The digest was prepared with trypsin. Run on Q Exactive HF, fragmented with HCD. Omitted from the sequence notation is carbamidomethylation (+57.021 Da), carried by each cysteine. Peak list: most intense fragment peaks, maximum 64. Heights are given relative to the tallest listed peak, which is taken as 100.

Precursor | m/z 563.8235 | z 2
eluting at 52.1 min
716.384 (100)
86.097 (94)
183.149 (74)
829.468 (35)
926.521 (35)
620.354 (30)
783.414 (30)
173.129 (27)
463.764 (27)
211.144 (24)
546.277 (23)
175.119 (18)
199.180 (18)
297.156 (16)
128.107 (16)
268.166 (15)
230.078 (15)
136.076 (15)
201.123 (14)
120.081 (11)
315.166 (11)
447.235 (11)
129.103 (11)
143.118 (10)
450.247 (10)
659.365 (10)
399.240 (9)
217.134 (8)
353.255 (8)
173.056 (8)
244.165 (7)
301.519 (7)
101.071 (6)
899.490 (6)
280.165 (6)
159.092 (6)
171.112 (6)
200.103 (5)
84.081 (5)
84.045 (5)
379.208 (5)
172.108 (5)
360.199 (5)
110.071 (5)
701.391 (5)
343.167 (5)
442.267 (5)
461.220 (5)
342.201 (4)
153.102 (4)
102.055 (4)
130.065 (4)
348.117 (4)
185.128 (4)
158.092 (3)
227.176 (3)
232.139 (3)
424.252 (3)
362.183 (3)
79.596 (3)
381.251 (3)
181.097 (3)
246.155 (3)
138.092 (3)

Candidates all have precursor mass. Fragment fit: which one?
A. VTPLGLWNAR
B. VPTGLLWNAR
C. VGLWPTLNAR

Option A.

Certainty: secure
Annotated peaks: 86.097 [imm L/I] | 143.118 [internal-LG-CO] | 158.092 [y(1)-NH3] | 159.092 [imm W] | 171.112 [internal-LG] | 173.129 [a(2)] | 175.119 [y(1)] | 183.149 [internal-PL-CO] | 201.123 [b(2)] | 211.144 [internal-PL] | 246.155 [y(2)] | 268.166 [internal-PLG] | 280.165 [b(3)-H2O] | 360.199 [y(3)] | 381.251 [internal-PLGL] | 463.764 [y(8) 2+] | 546.277 [y(4)] | 659.365 [y(5)] | 716.384 [y(6)] | 829.468 [y(7)] | 926.521 [y(8)]